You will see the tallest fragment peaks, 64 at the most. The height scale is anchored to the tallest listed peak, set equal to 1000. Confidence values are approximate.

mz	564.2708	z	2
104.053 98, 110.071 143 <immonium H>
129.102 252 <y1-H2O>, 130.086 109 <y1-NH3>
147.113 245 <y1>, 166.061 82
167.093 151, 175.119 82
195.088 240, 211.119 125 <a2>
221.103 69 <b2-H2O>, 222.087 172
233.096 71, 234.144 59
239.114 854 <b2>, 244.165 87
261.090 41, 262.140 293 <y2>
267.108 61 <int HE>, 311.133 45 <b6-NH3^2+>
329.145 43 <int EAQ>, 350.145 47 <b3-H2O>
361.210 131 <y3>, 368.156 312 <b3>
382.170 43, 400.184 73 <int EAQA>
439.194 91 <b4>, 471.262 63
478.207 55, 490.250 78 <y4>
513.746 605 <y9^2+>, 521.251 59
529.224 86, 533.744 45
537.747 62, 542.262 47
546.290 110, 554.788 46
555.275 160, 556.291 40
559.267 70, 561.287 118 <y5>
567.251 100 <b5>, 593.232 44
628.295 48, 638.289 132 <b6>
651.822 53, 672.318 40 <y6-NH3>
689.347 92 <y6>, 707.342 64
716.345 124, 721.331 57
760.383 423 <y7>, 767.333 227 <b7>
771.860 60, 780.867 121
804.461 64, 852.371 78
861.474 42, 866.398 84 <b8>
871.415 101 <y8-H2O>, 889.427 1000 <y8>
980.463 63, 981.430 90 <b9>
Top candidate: THEAQAEVDK (99%)
Chemical formula: C46H74N14O19 | Calculated monoisotopic mass: 1126.5255 Da | Error: +1.4 ppm | Bonds covered: 9 of 9 | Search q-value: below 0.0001 | From protein: Outer membrane chaperone Skp (OmpH) (Amuc_0405, B2UND1) | Residues the ladder does not order: none

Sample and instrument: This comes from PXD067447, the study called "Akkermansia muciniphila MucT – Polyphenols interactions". This sample is of Akkermansia muciniphila ATCC BAA-835 origin. Recorded for this sample: strain: MucT (ATCC BAA-835); material: cells; medium: basal medium; treatment: vehicle control; time: 12 h. The enzyme used for digestion was trypsin. These are HCD spectra acquired on Orbitrap Exploris 480.